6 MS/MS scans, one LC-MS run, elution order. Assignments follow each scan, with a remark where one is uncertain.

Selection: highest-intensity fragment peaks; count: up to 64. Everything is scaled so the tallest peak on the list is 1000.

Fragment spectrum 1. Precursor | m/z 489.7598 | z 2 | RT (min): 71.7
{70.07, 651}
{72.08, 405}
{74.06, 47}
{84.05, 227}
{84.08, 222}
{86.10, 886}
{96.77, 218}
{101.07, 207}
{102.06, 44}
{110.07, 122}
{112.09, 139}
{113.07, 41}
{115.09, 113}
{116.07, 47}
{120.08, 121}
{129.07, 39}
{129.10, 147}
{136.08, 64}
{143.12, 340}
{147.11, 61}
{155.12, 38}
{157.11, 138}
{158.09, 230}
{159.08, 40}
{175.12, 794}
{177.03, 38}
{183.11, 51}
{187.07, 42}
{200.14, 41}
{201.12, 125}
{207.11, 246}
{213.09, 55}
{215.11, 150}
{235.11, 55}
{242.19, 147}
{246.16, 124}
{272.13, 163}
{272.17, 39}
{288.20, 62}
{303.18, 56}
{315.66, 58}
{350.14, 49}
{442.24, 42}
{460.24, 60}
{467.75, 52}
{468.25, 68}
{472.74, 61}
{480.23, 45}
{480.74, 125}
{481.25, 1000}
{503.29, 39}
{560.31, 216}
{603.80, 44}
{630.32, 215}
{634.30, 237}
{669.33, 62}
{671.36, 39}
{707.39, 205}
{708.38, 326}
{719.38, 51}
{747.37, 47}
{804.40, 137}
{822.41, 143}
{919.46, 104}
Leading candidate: RDFTNLGR
Confidence: 99%
Bond coverage: 6 of 7
Ions assigned: 481.25 (parent-17^2), 86.10 (immonium L/I), 175.12 (y1), 634.30 (b5), 158.09 (y1-17), 560.31 (y5), 707.39 (y6), 272.13 (b2), 215.11 (y2-17), 822.41 (y7), 112.09 (immonium R-17), 157.11 (y1-18), 804.40 (b7), 120.08 (immonium F), 719.38 (a6), 74.06 (immonium T), 747.37 (b6), 442.24 (y4-17)

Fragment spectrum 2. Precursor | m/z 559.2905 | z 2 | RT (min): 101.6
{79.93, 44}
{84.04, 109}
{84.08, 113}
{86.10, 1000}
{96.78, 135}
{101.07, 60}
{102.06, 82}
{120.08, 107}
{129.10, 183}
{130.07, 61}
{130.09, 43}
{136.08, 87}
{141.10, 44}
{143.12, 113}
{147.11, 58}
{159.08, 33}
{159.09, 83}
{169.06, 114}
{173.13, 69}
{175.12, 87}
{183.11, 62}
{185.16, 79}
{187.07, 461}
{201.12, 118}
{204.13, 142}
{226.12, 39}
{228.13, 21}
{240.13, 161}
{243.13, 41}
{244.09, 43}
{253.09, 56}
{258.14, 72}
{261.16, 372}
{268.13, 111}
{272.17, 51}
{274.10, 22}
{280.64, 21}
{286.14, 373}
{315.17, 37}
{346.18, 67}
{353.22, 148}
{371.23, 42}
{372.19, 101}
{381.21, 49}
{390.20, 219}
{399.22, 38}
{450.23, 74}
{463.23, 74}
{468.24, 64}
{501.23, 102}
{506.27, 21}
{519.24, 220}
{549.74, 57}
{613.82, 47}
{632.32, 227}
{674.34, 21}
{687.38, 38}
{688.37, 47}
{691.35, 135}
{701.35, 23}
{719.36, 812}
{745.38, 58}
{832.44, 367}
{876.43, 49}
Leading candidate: EGVISLEE(+57.02)GK
Confidence: 75%
Runners-up: another sequence or form 25%
Ions assigned: 86.10 (immonium L/I), 719.36 (y6), 187.07 (b2), 286.14 (b3), 832.44 (y7), 632.32 (y5), 519.24 (y4), 390.20 (y3), 129.10 (y1-18), 204.13 (y2), 201.12 (internal IS), 169.06 (b2-18), 84.08 (immonium K-17), 268.13 (b3-18), 84.04 (immonium E-18), 501.23 (y4-18), 372.19 (y3-18), 102.06 (a1), 258.14 (a3), 173.13 (internal IS-28), 468.24 (b5-18), 183.11 (internal IS-18), 147.11 (y1), 381.21 (b4-18), 130.09 (y1-17), 244.09 (internal E(+57.02)G), 371.23 (a4), 243.13 (internal LE), 399.22 (b4), 159.08 (a2), 701.35 (y6-18)

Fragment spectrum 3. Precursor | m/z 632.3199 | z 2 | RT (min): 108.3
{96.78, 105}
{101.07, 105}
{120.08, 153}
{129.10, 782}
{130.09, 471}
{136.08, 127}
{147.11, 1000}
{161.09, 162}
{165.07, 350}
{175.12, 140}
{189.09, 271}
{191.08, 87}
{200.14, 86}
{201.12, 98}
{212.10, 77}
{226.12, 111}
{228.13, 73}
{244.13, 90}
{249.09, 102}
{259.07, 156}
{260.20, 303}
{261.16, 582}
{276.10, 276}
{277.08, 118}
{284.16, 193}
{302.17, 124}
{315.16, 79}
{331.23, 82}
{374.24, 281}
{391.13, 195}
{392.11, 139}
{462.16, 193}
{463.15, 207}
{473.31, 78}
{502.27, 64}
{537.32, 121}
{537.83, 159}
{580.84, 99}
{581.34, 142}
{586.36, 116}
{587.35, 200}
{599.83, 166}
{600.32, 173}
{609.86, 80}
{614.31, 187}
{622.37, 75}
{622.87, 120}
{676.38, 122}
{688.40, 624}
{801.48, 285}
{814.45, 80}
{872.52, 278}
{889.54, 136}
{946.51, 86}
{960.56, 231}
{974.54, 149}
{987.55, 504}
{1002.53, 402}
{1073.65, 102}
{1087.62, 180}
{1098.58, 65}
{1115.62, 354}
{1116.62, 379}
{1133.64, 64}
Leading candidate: M(+15.99)QDAITNVINK picked at isotope +1
Confidence: 85%
Runners-up: another sequence or form 15%
Bond coverage: 9 of 10
Ions assigned: 147.11 (y1), 129.10 (y1-18), 688.40 (y6), 261.16 (y2), 987.55 (y9), 130.09 (y1-17), 801.48 (y7), 374.24 (y3), 872.52 (y8), 276.10 (b2), 587.35 (y5), 391.13 (b3), 462.16 (b4), 600.32 (parent-64^2 M+1), 599.83 (parent-64^2), 259.07 (b2-17), 101.07 (immonium Q), 244.13 (y2-17), 200.14 (internal IN-28), 315.16 (internal TNV), 473.31 (y4), 212.10 (b2-64), 228.13 (internal IN), 1098.58 (y10-17)

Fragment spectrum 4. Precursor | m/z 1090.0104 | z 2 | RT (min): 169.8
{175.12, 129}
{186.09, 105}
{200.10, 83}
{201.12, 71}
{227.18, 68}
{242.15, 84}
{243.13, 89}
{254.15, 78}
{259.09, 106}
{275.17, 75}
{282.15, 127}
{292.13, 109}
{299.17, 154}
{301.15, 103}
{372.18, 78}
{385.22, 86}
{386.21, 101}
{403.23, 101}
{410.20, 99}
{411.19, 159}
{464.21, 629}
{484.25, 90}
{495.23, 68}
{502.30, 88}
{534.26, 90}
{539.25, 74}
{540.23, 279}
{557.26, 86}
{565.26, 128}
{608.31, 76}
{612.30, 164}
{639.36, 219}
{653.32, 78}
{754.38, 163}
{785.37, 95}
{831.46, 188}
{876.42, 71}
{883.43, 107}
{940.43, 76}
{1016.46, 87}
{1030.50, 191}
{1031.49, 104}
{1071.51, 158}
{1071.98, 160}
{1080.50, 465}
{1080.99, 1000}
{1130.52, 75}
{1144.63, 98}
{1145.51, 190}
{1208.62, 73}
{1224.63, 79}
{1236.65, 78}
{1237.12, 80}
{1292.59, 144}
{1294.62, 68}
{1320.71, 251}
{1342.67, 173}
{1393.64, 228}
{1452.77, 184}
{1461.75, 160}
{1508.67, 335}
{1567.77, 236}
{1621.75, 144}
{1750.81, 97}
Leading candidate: QGLEELDTFDFEDHVQQK picked at isotope +1
Confidence: 99%
Bond coverage: 16 of 17
Ions assigned: 1080.99 (parent-17^2), 1080.50 (parent-18^2), 1508.67 (y12), 540.23 (b5-17), 1393.64 (y11), 639.36 (y5), 1030.50 (y8), 1145.51 (y9), 754.38 (y6), 411.19 (b4-17), 299.17 (b3), 1292.59 (y10), 1621.75 (y13), 282.15 (b3-17), 883.43 (y7), 259.09 (internal EE), 186.09 (b2), 386.21 (y3-17), 403.23 (y3), 410.20 (b4-18), 1750.81 (y14), 785.37 (b7), 243.13 (internal LE), 502.30 (y4), 1016.46 (b17^2), 385.22 (y3-18), 557.26 (b5), 372.18 (internal LEE), 653.32 (b6-17), 940.43 (y15^2), 275.17 (y2), 539.25 (b5-18)

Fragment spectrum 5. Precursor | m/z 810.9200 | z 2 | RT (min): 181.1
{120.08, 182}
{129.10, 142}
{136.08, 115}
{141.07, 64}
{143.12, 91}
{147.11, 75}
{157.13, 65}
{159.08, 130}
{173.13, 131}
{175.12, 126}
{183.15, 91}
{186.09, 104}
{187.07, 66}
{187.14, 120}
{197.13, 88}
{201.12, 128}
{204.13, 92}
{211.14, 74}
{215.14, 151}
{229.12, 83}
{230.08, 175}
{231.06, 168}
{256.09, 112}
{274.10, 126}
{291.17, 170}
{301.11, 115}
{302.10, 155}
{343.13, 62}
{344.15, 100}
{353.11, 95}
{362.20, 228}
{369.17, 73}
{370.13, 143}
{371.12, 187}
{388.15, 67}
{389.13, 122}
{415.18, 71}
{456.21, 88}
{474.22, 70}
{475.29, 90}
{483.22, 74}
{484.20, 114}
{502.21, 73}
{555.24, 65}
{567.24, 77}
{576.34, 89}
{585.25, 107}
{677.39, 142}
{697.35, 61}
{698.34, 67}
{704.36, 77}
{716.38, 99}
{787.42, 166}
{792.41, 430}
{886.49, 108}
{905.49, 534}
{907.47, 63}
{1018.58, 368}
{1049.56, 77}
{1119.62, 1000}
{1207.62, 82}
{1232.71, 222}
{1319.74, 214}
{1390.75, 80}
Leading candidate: DN(+0.98)ASITLLDTTIASGK
Confidence: 95%
Bond coverage: 14 of 15
Ions assigned: 1119.62 (y11), 905.49 (y9), 792.41 (y8), 1018.58 (y10), 362.20 (y4), 1232.71 (y12), 1319.74 (y13), 371.12 (b4-18), 291.17 (y3), 231.06 (b2), 302.10 (b3), 215.14 (internal IT), 129.10 (y1-18), 677.39 (y7), 173.13 (internal SI-28), 159.08 (internal AS), 201.12 (internal SI), 274.10 (a3), 389.13 (b4), 187.14 (internal IT-28), 484.20 (b5-18), 585.25 (b6-18), 204.13 (y2), 475.29 (y5), 576.34 (y6), 197.13 (internal IT-18), 229.12 (internal LD), 147.11 (y1), 502.21 (b5), 474.22 (a5), 698.34 (b7-18), 187.07 (internal N(+0.98)A), 141.07 (internal AS-18)

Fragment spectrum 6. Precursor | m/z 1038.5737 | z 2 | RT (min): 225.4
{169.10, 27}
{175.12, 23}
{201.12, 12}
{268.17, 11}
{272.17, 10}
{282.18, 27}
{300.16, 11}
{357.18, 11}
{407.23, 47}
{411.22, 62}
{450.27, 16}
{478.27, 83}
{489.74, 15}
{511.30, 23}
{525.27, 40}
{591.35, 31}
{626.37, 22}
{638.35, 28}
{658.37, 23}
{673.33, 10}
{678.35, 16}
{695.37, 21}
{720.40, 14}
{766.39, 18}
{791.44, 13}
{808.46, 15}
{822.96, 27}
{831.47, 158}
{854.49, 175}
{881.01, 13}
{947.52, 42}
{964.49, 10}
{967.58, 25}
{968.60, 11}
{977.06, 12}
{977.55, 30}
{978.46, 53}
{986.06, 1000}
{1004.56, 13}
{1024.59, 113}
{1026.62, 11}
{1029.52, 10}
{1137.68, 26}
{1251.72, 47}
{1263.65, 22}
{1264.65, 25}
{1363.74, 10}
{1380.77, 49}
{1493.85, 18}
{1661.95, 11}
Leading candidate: AIPNYNVMGVAKAALEASVR picked at isotope +2
Confidence: 35%
Runners-up: NRQLISLDMGSLVAGAKFR 5%; another sequence or form 60%
Ions assigned for the first candidate: 282.18 (b3), 175.12 (y1), 673.33 (b6)

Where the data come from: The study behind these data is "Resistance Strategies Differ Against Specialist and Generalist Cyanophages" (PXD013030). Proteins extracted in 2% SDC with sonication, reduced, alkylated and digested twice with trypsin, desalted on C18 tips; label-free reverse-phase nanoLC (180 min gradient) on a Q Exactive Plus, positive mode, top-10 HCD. Digestion protease: trypsin. Fragmentation | HCD.